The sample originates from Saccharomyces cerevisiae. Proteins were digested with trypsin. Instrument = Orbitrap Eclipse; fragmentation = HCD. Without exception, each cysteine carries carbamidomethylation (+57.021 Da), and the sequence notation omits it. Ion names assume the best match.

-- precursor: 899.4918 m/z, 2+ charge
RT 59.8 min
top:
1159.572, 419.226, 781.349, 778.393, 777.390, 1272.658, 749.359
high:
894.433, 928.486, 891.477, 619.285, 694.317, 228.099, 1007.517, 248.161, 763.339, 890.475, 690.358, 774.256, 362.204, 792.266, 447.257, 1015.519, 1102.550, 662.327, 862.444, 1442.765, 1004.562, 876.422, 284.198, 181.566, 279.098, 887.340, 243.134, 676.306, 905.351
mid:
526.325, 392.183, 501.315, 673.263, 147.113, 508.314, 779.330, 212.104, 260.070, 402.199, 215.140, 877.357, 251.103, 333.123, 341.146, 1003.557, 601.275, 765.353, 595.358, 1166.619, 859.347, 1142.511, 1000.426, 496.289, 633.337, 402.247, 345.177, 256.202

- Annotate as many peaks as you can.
  y(3) +LNR (402.247), y(4) +V (501.315), y(8) (928.486), y(9) +S (1015.519), y(10) +S (1102.550), y(11) +G (1159.572), y(12) +L (1272.658), y(13) +K(+42.01) (1442.765), b(2) +EL (243.134), b(4) +IK(+42.01) (526.325), b(4)-H2O (508.314), b(13)-NH3++ (690.358), a(2) (215.140), int. LGSS (345.177)

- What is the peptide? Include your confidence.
  ELIK(+42.01)LGSSPSQDVLNR (prob. 99%)